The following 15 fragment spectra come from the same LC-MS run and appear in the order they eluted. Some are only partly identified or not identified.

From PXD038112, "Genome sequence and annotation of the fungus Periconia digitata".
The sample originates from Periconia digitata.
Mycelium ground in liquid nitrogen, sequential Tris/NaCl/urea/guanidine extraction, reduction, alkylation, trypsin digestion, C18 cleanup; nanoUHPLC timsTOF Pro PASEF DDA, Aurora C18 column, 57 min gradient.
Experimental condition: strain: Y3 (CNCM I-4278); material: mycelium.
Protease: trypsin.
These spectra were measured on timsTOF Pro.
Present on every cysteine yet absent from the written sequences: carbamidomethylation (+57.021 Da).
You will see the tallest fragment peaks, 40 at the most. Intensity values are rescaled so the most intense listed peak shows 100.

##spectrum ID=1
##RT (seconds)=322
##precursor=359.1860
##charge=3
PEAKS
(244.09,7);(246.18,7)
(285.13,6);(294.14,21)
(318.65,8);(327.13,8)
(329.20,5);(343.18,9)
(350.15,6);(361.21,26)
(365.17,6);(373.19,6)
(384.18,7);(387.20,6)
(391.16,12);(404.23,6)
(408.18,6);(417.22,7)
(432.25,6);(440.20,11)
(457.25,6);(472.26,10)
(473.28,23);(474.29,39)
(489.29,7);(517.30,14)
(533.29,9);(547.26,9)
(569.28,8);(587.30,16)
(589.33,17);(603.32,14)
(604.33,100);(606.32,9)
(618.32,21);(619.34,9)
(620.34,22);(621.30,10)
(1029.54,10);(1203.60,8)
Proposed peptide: unknown
Measured neutral mass: 1074.536 Da

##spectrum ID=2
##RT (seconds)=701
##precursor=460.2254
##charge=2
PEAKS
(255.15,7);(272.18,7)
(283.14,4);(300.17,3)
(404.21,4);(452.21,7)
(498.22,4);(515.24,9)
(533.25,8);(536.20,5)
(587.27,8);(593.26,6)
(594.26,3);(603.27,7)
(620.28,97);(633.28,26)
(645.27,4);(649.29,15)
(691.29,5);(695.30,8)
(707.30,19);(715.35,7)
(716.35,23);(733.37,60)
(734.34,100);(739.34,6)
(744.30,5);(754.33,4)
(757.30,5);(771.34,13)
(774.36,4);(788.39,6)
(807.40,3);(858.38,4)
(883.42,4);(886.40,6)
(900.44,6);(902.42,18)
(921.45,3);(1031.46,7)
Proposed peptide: WLSEEQK 75%
Measured neutral mass: 918.436 Da
Explained peaks:
272.18: a2
300.17: b2
404.21: y3
515.24: y4-H2O
533.25: y4
603.27: y5-NH3
620.28: y5
645.27: b5
715.35: y6-H2O
716.35: y6-NH3
733.37: y6

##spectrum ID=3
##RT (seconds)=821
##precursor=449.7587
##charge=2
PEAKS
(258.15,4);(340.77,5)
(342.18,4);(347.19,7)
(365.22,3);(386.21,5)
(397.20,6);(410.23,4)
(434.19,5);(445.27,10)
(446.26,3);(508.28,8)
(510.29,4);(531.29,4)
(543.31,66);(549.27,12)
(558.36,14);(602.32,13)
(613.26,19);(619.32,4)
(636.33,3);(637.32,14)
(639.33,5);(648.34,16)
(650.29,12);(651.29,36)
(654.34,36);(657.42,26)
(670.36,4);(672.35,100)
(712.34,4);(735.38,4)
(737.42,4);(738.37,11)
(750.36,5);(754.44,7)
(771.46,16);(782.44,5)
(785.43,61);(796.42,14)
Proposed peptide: IIEPVAEK 95%
Molecular formula: C41H71N9O13
Measured neutral mass: 897.503 Da
Residues whose order the peaks leave open: A6-K8
Explained peaks:
258.15: y2-H2O
347.19: y3
446.26: y4
543.31: y5
654.34: y6-H2O
672.35: y6
785.43: y7

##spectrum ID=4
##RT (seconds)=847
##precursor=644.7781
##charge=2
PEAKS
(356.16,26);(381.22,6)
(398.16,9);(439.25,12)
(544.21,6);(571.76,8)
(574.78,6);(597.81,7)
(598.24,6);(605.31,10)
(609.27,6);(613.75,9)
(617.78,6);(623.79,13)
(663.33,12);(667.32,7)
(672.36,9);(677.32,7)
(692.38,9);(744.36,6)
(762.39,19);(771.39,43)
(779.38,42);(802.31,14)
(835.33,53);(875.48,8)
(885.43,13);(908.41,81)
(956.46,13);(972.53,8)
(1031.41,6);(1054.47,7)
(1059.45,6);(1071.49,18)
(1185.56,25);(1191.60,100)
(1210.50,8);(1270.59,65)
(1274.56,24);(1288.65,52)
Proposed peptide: AGTGSIMCSYNK 65%
Measured neutral mass: 1287.542 Da
Explained peaks:
356.16: b5-H2O
571.76: y10-H2O++
609.27: y11++
802.31: y6
1059.45: y9

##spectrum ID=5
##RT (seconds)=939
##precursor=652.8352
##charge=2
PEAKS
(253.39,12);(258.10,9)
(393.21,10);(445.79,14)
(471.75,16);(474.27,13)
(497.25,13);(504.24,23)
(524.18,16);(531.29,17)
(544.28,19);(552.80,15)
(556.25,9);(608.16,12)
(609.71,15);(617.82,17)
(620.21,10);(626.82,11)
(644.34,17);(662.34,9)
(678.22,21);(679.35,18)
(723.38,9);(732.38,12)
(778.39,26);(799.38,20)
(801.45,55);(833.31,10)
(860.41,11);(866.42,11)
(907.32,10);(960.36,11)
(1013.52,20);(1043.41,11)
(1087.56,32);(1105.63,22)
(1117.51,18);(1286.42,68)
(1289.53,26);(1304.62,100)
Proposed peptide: YKTPPTITGAGQA 45%
Measured neutral mass: 1303.656 Da
Explained peaks:
393.21: b3
471.75: b9-NH3++
504.24: y6
544.28: b11++
644.34: prec-NH3++
801.45: b7
1013.52: y11
1087.56: b11

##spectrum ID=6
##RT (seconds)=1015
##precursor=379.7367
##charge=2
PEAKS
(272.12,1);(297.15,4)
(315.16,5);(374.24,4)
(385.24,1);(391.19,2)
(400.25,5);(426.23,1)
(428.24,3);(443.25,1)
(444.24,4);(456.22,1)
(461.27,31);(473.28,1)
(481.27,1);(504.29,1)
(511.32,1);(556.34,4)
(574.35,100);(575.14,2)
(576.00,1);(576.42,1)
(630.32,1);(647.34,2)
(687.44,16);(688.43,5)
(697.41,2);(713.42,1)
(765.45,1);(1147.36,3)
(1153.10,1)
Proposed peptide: ALLSNIK 85%
Molecular formula: C34H63N9O10
Measured neutral mass: 757.459 Da
Residues whose order the peaks leave open: N5-K7
Explained peaks:
374.24: y3
444.24: y4-NH3
461.27: y4
481.27: b5-H2O
556.34: y5-H2O
574.35: y5
687.44: y6

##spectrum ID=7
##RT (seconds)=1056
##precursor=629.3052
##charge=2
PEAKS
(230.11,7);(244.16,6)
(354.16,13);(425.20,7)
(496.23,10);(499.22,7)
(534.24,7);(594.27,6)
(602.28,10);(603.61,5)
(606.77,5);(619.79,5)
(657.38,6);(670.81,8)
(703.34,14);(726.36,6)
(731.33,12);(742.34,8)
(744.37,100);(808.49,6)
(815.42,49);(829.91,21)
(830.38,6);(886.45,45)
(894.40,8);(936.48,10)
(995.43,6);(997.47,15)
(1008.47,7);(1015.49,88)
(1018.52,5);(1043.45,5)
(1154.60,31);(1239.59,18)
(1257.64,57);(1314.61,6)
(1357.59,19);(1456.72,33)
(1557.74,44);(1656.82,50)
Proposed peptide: EIEAAPIEEEK 98%
Molecular formula: C54H88N12O22
Measured neutral mass: 1256.596 Da
Residues whose order the peaks leave open: E1-I2, P6-I7, E8-K11
Explained peaks:
354.16: b3-H2O
534.24: y4
726.36: y6-H2O
744.37: y6
815.42: y7
886.45: y8
997.47: y9-H2O
1015.49: y9

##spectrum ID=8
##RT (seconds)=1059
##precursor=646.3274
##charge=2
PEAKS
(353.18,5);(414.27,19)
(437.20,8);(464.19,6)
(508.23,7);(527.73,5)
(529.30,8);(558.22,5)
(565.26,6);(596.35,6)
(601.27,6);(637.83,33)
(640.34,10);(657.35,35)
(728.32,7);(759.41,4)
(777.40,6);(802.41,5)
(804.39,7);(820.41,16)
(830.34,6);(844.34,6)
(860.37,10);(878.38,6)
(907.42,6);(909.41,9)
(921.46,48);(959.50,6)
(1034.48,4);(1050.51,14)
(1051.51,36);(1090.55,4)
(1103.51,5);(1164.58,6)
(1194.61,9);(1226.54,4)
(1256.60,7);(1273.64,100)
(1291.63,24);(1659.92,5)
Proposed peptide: unknown
Measured neutral mass: 1290.640 Da

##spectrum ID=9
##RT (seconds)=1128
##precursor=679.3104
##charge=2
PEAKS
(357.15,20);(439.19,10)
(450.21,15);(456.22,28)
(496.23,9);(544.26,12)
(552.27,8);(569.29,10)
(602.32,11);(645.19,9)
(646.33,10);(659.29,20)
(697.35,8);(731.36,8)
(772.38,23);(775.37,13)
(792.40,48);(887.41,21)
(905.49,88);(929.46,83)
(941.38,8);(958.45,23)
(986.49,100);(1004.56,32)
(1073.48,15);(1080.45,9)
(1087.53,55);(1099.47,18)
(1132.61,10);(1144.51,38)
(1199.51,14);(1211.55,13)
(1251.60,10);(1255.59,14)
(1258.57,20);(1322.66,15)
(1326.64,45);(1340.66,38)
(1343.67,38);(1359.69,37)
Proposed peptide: VNADADIYYEGK 99%
Molecular formula: C60H88N14O22
Measured neutral mass: 1356.606 Da
Residues whose order the peaks leave open: Y8-K12
Explained peaks:
659.29: y5
772.38: y6
887.41: y7
958.45: y8
1073.48: y9
1144.51: y10
1258.57: y11
Probably mixed in: ASLTGPTELNAER (2+), giving y6 731.36, y8 929.46, y9 986.49, y10 1087.53

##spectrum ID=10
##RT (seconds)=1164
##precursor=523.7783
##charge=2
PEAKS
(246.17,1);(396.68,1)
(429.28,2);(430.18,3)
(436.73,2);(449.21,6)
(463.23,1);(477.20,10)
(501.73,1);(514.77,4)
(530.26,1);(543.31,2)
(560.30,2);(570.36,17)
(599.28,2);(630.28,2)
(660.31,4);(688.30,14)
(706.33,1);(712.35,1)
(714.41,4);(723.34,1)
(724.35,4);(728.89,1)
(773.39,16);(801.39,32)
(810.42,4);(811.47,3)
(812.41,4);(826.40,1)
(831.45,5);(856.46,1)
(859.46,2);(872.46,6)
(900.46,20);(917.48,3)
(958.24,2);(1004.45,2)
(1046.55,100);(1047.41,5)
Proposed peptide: no confident match
Measured neutral mass: 1045.542 Da

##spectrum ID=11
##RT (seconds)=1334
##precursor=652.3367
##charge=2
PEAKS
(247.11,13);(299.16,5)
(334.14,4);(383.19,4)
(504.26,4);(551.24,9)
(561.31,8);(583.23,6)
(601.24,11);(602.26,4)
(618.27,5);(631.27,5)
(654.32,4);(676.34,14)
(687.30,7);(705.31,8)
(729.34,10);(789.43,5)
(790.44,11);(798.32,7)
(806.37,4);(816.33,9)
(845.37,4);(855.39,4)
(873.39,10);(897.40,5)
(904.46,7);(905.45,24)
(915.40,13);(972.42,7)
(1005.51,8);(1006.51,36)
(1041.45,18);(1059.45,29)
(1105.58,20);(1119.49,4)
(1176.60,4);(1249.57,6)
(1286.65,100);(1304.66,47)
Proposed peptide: QAVTDLDAETIK 90%
Molecular formula: C55H94N14O22
Measured neutral mass: 1302.659 Da
Residues whose order the peaks leave open: Q1-V3, D7-K12
Explained peaks:
383.19: b4-NH3
676.34: y6
789.43: y7
904.46: y8
1005.51: y9

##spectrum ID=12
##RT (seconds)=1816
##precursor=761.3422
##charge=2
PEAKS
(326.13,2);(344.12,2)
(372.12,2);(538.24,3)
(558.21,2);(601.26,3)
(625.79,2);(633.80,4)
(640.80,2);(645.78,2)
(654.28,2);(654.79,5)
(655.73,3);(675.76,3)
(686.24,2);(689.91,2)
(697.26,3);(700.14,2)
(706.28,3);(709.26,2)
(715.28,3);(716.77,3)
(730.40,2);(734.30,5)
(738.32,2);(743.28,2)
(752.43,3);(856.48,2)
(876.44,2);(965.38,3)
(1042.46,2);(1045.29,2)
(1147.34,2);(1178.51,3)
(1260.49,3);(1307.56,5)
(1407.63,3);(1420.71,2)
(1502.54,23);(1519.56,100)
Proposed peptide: EVDYEDDVKVDVP 35%
Measured neutral mass: 1520.670 Da
Explained peaks:
326.13: b3-H2O
645.78: b11-NH3++
654.28: b11++
965.38: b8
1307.56: b11

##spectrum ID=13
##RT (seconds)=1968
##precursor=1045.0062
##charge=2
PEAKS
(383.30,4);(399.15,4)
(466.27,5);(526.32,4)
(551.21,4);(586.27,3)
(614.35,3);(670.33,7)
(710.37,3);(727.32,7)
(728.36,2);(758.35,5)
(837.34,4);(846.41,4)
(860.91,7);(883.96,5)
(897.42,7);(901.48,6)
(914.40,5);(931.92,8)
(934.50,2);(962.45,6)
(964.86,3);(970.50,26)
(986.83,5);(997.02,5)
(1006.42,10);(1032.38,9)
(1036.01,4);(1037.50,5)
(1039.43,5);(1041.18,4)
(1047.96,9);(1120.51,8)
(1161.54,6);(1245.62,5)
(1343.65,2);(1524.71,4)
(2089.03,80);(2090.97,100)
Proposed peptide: LLIADDETVICGSANLNDR 90%
Molecular formula: C86H145N25O33S
Measured neutral mass: 2087.998 Da
Residues whose order the peaks leave open: I3-D5, D6-V9, C11-R19
Explained peaks:
526.32: b5
931.92: y17++
970.50: b9
1006.42: y9

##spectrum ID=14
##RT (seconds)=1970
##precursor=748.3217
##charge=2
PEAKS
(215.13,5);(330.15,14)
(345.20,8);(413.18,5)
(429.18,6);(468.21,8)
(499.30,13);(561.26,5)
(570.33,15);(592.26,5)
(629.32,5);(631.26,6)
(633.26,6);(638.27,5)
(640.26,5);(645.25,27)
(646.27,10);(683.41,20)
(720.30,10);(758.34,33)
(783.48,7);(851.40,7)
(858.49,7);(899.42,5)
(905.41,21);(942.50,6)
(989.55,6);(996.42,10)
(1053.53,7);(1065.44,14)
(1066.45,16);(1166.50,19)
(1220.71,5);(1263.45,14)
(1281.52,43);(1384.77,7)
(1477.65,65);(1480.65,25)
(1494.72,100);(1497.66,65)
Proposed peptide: no reliable match
Measured neutral mass: 1494.629 Da

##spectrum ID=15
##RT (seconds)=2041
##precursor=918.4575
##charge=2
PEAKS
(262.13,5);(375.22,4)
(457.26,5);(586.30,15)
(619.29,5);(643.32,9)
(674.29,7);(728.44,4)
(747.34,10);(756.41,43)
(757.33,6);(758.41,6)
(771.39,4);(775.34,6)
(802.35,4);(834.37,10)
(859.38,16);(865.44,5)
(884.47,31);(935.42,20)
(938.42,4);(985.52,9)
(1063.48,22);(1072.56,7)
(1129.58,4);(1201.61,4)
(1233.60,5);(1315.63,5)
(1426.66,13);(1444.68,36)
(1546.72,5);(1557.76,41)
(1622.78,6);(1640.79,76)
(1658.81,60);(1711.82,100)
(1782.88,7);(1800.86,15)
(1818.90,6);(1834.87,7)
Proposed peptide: not identified
Measured neutral mass: 1834.900 Da